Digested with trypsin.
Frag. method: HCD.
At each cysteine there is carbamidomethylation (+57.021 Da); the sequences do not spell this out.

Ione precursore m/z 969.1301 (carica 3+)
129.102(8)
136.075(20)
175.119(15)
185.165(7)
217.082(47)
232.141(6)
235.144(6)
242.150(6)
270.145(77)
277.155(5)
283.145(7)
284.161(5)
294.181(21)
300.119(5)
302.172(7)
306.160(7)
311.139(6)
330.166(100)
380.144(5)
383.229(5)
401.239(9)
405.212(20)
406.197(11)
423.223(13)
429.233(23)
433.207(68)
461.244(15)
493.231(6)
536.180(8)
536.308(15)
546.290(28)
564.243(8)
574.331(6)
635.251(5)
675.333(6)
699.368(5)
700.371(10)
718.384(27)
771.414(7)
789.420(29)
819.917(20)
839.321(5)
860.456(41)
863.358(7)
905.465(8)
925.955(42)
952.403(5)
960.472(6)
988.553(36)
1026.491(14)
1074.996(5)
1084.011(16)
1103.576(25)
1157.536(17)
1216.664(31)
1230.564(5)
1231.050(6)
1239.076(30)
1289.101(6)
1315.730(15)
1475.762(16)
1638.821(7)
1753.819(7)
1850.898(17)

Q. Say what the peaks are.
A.
* 136.075 = imm Y
* 175.119 = y1+
* 217.082 = b2+
* 232.141 = y2+
* 283.145 = internal YF-CO
* 300.119 = internal SPD
* 302.172 = a3+
* 311.139 = internal YF
* 330.166 = b3+
* 401.239 = a4+
* 429.233 = b4+
* 461.244 = y5+
* 536.180 = internal PDYC
* 574.331 = y6+
* 635.251 = internal PDYCV
* 700.371 = y8-H2O+
* 718.384 = y8+
* 771.414 = y9-H2O+
* 789.420 = y9+
* 819.917 = y16++
* 860.456 = y10+
* 925.955 = y18++
* 960.472 = y19-H2O++
* 988.553 = y11+
* 1026.491 = y20++
* 1074.996 = y21-H2O++
* 1084.011 = y21++
* 1103.576 = y12+
* 1157.536 = y22++
* 1216.664 = y13+
* 1230.564 = y23-NH3++
* 1239.076 = y23++
* 1315.730 = y14+
* 1475.762 = y15+
* 1638.821 = y16+
* 1850.898 = y18+

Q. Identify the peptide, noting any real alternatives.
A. TDLVYFDNSPDYCVLDKAAGSLGTAGR, probability 0.99

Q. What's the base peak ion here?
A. That peak, m/z 330.166, is b3+: the first 3 residues (TDL), charge 1+.